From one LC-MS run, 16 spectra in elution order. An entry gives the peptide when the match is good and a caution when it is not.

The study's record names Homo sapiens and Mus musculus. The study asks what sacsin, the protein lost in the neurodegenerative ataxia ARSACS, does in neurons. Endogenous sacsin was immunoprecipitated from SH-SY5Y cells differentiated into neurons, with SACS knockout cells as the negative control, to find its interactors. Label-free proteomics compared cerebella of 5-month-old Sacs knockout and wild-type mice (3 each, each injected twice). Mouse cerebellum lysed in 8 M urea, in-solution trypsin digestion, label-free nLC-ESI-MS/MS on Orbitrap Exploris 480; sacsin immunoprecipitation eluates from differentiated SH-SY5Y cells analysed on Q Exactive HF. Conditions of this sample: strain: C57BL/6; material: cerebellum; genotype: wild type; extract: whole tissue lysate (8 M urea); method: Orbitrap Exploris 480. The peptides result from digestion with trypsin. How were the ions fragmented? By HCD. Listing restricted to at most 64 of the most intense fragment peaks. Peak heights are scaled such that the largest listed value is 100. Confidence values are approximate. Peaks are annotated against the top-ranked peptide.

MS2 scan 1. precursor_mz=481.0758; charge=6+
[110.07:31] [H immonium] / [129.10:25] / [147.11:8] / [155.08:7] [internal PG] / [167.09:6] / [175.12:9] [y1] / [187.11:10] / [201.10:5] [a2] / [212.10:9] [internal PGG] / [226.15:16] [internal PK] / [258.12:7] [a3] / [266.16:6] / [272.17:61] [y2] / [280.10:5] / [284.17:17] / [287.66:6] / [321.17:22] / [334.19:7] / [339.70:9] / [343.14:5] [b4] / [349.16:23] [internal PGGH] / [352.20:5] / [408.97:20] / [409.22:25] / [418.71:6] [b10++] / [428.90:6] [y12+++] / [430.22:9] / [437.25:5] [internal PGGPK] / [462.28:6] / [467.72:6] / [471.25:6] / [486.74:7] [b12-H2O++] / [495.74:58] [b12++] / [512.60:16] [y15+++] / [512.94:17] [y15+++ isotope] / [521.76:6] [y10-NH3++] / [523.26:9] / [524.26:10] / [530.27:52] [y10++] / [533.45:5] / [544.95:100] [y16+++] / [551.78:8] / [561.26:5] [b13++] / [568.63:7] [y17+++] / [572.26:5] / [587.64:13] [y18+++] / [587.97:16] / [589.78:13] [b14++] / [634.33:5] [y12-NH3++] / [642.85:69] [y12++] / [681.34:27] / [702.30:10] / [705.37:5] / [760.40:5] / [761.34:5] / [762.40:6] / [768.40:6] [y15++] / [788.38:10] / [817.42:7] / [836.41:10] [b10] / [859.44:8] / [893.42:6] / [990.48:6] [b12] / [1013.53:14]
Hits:
- MPGGPKPGGGPGMGAPGGHPKPPHRGGGEPR [90%]
Monoisotopic mass: 2880.4137 Da | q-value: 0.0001

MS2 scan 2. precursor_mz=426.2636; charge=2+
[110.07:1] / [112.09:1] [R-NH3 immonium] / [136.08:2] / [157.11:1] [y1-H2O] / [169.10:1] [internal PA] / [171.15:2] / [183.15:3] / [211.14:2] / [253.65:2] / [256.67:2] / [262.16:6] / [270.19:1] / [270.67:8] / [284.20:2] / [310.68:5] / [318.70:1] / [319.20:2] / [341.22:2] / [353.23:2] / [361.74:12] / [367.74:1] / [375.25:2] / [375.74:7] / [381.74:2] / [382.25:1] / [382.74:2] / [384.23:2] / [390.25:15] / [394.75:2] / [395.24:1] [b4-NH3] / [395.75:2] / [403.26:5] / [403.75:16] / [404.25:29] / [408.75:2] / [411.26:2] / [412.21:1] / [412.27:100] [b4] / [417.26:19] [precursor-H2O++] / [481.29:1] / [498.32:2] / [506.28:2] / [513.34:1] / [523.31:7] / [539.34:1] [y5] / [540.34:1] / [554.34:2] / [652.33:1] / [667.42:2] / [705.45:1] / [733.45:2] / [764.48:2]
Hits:
- GRVVPAPR [50%]

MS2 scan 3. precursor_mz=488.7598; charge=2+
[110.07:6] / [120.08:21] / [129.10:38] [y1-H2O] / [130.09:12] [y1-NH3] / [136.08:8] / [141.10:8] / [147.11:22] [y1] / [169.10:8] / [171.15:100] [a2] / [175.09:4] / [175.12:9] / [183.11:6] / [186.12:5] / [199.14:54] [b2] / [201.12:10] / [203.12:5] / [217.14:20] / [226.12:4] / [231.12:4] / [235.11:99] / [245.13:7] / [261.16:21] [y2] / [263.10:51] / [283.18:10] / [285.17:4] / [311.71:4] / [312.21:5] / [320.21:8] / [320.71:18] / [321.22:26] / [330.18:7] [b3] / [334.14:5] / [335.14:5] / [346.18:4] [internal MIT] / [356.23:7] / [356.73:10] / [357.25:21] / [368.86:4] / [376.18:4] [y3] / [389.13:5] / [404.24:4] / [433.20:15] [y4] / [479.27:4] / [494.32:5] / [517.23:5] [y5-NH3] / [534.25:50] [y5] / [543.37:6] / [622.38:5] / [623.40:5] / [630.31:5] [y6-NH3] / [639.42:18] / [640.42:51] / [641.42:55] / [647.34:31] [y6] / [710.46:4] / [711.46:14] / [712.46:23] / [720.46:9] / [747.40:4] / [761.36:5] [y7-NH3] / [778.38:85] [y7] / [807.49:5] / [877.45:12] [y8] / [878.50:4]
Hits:
- VVMITGDNK [99%]
Monoisotopic mass: 975.5059 Da | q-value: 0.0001

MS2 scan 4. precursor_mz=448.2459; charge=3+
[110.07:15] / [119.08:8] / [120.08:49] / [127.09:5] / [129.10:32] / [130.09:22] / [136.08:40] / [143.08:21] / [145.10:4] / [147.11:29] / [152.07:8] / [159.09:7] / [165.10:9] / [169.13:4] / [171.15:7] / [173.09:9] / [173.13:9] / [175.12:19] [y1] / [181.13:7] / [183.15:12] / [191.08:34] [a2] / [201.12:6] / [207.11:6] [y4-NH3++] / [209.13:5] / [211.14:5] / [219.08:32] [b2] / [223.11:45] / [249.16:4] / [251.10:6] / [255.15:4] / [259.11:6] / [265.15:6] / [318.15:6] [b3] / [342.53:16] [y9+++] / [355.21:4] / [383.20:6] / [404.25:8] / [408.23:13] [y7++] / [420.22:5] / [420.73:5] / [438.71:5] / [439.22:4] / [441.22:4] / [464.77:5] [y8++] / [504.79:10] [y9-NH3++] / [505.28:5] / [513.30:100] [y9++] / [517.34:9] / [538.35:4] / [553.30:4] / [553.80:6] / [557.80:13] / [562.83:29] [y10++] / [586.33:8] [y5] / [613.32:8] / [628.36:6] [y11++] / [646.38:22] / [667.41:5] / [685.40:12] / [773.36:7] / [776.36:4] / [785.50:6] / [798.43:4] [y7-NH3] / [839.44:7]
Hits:
- SMVPLTQRPGTR [99%]
Monoisotopic mass: 1341.7187 Da | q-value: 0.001

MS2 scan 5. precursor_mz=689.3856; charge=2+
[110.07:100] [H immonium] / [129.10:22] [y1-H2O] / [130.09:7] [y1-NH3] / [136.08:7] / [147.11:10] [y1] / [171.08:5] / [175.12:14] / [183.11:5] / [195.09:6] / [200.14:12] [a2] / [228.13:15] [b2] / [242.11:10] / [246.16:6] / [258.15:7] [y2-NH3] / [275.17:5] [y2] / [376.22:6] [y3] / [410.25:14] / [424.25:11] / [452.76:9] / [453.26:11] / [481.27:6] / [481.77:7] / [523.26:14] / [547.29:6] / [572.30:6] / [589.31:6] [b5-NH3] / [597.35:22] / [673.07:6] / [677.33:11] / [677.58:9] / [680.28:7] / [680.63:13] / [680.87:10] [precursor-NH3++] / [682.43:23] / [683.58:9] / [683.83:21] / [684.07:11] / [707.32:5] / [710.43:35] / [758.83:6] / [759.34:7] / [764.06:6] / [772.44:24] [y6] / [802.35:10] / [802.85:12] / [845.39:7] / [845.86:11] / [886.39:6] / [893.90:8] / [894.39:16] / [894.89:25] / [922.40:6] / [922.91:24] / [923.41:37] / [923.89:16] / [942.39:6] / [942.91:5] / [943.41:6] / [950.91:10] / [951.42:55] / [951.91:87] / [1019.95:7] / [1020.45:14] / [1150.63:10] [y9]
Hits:
- QVLQHPWITQK [99%]
Monoisotopic mass: 1376.7565 Da | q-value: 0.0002

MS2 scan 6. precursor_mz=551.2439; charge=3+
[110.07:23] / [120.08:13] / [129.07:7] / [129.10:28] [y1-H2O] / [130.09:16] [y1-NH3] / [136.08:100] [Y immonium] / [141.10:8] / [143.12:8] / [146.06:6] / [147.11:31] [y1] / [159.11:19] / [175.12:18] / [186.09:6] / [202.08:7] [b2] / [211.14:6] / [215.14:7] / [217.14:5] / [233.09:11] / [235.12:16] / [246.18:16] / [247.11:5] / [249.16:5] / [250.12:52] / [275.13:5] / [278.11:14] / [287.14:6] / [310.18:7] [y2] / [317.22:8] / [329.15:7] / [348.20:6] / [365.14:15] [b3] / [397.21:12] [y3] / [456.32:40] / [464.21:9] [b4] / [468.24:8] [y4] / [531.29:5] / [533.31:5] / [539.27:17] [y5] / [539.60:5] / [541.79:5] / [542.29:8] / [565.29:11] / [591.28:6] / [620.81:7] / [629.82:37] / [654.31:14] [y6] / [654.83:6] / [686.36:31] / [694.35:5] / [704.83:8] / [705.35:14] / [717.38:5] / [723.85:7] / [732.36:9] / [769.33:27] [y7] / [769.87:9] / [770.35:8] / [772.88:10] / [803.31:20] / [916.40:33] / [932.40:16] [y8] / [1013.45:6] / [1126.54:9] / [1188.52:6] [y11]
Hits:
- NSYVAGQYDDAASYK [99%]
Monoisotopic mass: 1650.7162 Da | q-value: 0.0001

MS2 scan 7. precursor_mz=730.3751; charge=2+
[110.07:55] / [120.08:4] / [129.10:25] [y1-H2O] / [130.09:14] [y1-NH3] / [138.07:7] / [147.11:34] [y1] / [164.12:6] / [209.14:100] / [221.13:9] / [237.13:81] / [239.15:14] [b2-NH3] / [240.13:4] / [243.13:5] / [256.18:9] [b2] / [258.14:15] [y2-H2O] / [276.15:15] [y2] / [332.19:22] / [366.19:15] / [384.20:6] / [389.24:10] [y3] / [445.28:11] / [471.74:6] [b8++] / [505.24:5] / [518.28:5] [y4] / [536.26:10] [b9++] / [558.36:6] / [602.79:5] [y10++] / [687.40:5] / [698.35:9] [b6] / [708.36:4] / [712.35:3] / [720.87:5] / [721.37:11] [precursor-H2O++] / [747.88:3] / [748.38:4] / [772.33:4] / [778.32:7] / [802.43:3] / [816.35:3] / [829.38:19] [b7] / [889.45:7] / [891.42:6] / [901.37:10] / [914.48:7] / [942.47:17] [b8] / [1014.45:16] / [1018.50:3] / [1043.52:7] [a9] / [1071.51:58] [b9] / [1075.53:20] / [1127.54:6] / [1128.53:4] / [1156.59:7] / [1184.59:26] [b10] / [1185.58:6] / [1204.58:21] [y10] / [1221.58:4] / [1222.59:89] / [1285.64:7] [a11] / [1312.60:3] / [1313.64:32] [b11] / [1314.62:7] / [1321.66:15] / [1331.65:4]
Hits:
- VRPSEEMIELEK [65%]
- VRPSEEMLELEK [30%]
The I/L forms fit the peaks equally well.

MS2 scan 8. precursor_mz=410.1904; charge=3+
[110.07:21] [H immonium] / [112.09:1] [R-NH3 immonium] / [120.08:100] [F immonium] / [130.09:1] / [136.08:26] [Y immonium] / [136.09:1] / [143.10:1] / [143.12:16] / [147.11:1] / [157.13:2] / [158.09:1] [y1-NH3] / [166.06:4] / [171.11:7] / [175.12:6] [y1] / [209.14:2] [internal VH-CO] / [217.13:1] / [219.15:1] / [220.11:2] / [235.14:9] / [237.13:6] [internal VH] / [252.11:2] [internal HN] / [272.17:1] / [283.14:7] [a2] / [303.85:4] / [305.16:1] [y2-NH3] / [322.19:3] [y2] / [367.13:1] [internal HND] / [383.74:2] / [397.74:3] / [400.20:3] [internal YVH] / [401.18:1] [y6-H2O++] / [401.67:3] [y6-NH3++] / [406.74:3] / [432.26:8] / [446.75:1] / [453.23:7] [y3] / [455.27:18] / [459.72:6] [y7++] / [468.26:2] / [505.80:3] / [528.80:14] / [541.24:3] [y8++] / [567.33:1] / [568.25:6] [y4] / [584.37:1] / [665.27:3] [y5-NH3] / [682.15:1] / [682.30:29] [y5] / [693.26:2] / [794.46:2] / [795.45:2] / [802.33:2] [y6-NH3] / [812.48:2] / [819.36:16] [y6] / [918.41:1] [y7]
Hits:
- FYVHNDMFR [99%]
Monoisotopic mass: 1227.5495 Da | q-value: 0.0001

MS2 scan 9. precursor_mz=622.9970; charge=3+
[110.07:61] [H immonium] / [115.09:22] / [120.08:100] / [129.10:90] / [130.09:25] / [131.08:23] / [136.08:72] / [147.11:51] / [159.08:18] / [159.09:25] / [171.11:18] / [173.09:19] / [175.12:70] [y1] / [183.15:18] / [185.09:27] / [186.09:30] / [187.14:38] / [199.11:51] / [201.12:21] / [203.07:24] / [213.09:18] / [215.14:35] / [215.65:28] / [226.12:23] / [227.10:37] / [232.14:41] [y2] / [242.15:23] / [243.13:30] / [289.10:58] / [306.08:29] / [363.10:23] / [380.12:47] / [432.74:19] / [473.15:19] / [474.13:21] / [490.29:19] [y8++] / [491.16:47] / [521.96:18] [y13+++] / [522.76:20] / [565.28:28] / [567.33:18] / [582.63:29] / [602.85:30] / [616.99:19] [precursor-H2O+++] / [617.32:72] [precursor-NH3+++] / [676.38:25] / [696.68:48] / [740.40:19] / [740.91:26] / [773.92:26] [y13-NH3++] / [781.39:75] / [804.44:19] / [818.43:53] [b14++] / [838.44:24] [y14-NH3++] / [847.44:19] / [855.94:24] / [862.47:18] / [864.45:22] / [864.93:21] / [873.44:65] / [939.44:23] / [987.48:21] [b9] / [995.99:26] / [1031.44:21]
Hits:
- SSEEAVREVHRLIEGR [90%]
Monoisotopic mass: 1865.9708 Da | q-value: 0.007

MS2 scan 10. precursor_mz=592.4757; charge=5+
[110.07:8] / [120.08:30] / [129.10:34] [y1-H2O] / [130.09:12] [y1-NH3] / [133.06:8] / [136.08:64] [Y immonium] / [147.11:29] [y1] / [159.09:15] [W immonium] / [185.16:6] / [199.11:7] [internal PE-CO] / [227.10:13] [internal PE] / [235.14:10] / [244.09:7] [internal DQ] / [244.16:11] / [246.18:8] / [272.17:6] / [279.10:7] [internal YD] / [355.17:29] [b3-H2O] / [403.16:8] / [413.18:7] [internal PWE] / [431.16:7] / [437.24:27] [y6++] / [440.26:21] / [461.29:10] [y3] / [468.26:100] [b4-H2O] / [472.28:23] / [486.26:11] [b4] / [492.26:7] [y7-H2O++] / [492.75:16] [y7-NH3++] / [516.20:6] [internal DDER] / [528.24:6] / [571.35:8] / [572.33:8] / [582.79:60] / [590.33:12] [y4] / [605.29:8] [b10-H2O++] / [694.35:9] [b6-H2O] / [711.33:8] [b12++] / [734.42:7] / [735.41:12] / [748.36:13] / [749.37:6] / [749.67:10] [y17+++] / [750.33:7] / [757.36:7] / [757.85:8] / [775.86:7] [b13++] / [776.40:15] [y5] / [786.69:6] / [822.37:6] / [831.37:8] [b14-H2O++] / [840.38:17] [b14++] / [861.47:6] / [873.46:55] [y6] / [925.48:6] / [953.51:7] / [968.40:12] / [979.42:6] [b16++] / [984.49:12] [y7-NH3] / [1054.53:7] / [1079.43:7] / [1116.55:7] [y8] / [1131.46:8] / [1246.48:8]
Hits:
- ESRLPEDDERPPEEYDQPWEWKK [99%]
Monoisotopic mass: 2957.3468 Da | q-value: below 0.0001

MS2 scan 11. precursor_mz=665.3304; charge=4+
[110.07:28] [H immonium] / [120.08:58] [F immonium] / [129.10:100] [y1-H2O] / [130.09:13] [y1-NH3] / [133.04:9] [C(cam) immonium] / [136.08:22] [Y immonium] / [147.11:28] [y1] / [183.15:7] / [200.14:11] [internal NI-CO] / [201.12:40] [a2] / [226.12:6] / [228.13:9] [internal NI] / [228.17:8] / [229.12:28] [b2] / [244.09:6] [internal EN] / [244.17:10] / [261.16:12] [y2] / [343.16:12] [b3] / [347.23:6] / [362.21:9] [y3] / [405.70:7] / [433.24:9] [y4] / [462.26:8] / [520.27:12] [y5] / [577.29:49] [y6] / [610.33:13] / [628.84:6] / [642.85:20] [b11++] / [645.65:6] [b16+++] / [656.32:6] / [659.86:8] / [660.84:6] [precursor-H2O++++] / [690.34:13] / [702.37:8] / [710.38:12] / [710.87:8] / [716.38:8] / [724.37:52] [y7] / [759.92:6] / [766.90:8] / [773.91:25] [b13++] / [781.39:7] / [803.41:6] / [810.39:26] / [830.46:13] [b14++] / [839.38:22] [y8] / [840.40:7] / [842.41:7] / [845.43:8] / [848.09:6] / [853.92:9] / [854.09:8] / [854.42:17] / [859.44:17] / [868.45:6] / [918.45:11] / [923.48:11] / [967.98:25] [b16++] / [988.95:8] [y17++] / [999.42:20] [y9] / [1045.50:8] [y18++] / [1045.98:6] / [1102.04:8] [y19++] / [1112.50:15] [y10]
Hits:
- VENILLHDRGHYVLC(cam)DFGSATNK [99%]
Monoisotopic mass: 2657.3020 Da | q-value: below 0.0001

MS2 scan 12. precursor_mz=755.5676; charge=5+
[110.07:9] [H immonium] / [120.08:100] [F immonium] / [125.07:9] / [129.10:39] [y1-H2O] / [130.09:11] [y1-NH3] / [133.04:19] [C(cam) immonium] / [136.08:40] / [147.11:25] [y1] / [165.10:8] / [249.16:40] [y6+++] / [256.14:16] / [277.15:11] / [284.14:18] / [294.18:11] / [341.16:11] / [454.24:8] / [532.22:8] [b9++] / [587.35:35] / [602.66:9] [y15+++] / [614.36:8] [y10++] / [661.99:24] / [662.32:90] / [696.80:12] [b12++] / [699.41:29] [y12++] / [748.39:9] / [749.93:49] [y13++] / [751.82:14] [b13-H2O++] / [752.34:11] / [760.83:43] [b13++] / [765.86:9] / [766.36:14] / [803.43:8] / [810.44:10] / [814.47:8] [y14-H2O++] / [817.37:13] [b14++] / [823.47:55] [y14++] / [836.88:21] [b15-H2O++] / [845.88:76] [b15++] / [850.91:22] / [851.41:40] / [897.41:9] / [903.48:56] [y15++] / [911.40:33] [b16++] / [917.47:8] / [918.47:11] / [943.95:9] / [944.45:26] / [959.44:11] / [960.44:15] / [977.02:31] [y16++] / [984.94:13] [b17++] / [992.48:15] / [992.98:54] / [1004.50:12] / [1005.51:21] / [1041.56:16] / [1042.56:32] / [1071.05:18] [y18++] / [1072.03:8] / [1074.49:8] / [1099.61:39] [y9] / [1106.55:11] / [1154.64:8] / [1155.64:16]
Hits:
- EGSSHNWQHITDQIGMFC(cam)FTGLKPEQVERLTK [90%]
Monoisotopic mass: 3772.8090 Da | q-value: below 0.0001

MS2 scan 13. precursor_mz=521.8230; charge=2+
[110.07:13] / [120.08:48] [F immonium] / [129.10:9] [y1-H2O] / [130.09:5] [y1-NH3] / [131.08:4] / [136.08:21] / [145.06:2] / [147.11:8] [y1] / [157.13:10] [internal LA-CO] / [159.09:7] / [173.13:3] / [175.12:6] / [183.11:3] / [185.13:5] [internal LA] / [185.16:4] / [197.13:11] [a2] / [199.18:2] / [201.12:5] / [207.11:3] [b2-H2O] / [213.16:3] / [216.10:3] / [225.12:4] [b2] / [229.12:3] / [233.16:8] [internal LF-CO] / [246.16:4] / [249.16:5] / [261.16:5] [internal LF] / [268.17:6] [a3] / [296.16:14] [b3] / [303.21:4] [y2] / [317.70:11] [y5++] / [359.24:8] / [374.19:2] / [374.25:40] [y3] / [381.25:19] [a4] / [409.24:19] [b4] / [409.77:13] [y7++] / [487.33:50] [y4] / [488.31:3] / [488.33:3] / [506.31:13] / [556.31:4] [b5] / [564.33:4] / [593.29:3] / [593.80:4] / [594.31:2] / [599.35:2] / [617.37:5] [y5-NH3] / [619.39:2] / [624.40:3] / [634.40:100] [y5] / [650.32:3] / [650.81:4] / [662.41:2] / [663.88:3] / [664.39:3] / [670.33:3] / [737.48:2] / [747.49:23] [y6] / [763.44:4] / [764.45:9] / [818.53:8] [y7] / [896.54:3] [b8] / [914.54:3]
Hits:
- (pyro)-QLALFLARK [99%]
Monoisotopic mass: 1041.6335 Da | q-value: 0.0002

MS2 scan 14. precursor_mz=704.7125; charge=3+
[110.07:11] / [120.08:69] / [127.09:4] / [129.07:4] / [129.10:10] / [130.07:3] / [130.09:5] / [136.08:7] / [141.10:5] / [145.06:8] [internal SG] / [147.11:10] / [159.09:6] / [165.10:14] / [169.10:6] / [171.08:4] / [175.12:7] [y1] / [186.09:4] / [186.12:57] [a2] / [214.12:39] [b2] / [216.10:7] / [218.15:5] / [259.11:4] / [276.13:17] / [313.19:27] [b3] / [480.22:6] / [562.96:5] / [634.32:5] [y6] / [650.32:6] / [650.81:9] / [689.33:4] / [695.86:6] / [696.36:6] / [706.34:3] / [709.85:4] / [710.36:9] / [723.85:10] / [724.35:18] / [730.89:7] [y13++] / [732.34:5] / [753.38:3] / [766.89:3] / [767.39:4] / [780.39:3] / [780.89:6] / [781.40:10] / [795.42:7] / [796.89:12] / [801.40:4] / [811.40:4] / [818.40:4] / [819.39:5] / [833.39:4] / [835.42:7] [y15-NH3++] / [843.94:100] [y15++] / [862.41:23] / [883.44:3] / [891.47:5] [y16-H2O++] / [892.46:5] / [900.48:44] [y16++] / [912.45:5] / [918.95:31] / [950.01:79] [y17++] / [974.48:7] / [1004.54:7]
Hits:
- NVVLPELIELSRDESGSVR [90%]
Monoisotopic mass: 2111.1222 Da | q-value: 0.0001

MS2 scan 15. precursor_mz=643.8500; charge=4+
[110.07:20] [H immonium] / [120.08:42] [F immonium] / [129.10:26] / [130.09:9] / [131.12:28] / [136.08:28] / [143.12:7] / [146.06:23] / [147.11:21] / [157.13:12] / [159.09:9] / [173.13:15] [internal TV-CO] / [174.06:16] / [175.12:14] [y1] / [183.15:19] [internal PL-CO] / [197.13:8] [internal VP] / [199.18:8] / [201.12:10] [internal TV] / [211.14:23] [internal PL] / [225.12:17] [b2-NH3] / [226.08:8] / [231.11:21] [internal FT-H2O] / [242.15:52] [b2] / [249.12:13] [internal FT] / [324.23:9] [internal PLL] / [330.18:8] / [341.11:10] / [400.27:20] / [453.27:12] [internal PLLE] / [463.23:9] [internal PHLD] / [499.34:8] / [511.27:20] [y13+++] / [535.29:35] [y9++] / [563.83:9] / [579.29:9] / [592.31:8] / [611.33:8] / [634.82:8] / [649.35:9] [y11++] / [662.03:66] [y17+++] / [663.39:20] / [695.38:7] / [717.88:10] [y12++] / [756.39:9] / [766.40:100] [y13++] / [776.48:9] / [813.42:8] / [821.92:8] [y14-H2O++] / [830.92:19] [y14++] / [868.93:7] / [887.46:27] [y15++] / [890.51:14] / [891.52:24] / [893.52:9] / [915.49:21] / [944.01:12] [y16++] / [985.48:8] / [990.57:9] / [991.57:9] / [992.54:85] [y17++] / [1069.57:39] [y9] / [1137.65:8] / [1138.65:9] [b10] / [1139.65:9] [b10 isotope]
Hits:
- IQFTVPLLEPHLDPEAAEQIRR [90%]
Monoisotopic mass: 2571.3809 Da | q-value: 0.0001

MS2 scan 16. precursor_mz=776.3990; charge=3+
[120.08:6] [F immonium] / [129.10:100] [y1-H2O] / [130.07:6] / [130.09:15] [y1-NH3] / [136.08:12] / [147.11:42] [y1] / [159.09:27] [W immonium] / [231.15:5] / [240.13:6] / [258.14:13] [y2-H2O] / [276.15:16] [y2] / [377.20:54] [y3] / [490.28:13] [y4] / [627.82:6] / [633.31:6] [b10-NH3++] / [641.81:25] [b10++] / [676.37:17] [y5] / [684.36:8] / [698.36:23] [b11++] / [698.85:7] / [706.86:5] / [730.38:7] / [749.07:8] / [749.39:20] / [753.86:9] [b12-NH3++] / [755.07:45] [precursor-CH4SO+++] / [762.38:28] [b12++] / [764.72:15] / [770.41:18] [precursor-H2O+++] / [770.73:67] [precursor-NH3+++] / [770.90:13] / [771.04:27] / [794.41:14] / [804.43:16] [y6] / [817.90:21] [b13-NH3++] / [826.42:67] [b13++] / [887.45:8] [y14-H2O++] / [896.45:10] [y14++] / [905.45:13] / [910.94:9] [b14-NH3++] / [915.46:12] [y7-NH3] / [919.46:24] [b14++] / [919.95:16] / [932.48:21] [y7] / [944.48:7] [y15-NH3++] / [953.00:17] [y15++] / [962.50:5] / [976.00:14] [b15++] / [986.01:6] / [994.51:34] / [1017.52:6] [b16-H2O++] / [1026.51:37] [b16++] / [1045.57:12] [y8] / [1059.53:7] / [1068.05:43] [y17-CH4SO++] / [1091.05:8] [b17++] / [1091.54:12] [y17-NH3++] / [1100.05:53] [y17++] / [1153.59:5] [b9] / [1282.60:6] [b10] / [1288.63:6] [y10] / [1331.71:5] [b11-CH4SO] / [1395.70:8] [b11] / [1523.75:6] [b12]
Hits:
- KFM(ox)LFREANELQQWITEK [99%]
Monoisotopic mass: 2326.1780 Da | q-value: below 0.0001